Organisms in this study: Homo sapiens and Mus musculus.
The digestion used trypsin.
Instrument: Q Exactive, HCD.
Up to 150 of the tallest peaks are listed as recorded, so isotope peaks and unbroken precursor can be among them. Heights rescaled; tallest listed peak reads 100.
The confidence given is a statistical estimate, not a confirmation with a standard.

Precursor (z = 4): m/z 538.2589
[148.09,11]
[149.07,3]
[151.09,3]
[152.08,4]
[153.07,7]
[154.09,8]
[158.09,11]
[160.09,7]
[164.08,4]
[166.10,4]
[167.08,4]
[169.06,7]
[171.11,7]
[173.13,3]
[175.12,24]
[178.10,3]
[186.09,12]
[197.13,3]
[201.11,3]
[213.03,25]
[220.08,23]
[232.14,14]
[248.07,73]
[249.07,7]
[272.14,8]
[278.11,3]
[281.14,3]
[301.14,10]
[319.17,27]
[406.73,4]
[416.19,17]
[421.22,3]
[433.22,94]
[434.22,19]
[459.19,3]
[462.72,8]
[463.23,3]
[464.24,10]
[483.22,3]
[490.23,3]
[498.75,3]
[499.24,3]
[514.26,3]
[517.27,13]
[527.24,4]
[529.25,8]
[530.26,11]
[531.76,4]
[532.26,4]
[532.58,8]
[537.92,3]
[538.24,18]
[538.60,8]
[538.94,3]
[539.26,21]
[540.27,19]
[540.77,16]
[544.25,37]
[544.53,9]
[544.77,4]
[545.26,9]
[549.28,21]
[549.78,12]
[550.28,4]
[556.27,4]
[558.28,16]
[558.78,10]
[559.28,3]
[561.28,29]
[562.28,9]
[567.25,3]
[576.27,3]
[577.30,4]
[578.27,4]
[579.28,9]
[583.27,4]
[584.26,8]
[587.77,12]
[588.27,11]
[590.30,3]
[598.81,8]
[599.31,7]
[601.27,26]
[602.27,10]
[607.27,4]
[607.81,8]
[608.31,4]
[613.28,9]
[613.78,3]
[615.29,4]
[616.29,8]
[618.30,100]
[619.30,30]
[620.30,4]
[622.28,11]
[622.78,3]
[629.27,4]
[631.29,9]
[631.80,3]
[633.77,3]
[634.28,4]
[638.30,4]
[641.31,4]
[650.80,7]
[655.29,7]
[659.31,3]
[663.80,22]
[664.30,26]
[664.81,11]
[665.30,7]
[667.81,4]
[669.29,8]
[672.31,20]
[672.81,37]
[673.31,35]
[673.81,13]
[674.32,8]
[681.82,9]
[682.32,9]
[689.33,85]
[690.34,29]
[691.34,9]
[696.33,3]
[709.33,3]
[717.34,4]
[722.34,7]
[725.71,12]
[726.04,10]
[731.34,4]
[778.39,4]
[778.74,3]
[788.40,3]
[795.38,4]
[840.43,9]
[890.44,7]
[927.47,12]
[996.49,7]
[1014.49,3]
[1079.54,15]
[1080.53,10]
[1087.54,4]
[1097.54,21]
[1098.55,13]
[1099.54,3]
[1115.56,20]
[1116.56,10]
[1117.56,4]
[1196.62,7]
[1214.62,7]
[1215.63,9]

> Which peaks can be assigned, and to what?
151.09: y3-H2O²⁺, 158.09: y1-NH3, 160.09: y3²⁺, 171.11: int(VA), 175.12: y1, 186.09: int(GQ), 220.08: a2, 232.14: y2, 248.07: b2, 249.07: b2 iso1, 272.14: y5-H2O²⁺, 278.11: int(NY), 281.14: y5²⁺, 301.14: y6-NH3²⁺, 319.17: y3, 416.19: y4-NH3, 433.22: y4, 434.22: y4 iso1, 462.72: b8²⁺, 463.23: b8²⁺ iso1, 532.26: y11²⁺, 544.25: b9²⁺, 561.28: y5, 562.28: y5 iso1, 587.77: b10²⁺, 588.27: b10²⁺ iso1, 601.27: y6-NH3, 602.27: y6-NH3 iso1, 618.30: y6, 619.30: y6 iso1, 620.30: y6 iso2, 622.28: b11-H2O²⁺, 622.78: b11-H2O²⁺ iso1, 631.29: b11²⁺, 631.80: b11²⁺ iso1, 659.31: b19³⁺, 672.31: y7-NH3, 672.81: b12-H2O²⁺, 673.31: b12-H2O²⁺ iso1, 673.81: b12-H2O²⁺ iso2, 681.82: b12²⁺, 682.32: b12²⁺ iso1, 689.33: y7, 690.34: y7 iso1, 691.34: y7 iso2, 717.34: p³⁺, 722.34: b13-H2O²⁺, 731.34: b13²⁺, 788.40: y8, 795.38: b15²⁺

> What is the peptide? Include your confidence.
SC[Carbamidomethyl]PSKLHNYSSTVAGQNSGR (confidence 0.99)